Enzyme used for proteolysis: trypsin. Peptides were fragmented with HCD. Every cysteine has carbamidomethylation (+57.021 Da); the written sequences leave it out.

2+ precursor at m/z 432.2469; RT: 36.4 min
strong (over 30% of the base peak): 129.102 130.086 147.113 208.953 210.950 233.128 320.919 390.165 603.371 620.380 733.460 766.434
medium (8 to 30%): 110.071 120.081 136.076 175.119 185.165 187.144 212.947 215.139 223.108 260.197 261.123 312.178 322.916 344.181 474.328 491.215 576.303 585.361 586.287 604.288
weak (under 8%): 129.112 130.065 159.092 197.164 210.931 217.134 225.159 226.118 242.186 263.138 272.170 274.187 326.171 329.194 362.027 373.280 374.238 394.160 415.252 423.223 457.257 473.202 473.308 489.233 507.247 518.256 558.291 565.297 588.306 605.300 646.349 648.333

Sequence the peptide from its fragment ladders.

The precursor is at m/z 432.2469, its charge is 2+, and its neutral mass is 862.479 Da.

y-ion series, C-terminus onward, starting at 19.018 (water plus a proton):
y1 147.113: +128.095 = K
y2 260.197: +113.084 = L/I
y3 373.280: +113.083 = L/I
y4 474.328: +101.048 = T
y5 603.371: +129.043 = maybe E
y6 766.434: +163.063 = Y
Spacing between the final y ion and MH+: 97.05 = P

b ladder, starting at 1.007 for a proton, read from the N-terminus:
b2 261.123: +260.116 = a gap that could be L/I + M(+15.99), or P + Y
b3 390.165: +129.042 = maybe E
b4 491.215: +101.050 = T
From the final b ion to the full peptide (MH+, water subtracted): 354.26 = a gap of unknown composition

Partial sequence: PY<gap 129.042>TLLK. L = Leu or Ile.

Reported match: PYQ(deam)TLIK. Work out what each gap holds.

Gap 129.042 -> Q(deam) (129.043)
Calculated mass 862.480 Da; observed 862.479 Da.

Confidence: almost certain
Ion assignments: 147.113 = y1 | 260.197 = y2 | 373.280 = y3 | 474.328 = y4 | 603.371 = y5 | 766.434 = y6 | 261.123 = b2 | 390.165 = b3 | 491.215 = b4 | 129.102 = y1-H2O | 130.086 = y1-NH3 | 242.186 = y2-H2O | 585.361 = y5-H2O | 473.202 = b4-H2O | 586.287 = b5-H2O | 233.128 = a2 | 187.144 = TL-CO internal | 215.139 = TL internal | 326.171 = Q(deam)TL-H2O internal | 344.181 = Q(deam)TL internal | 394.160 = YQ(deam)T internal | 507.247 = YQ(deam)TL internal | 136.076 = Y immonium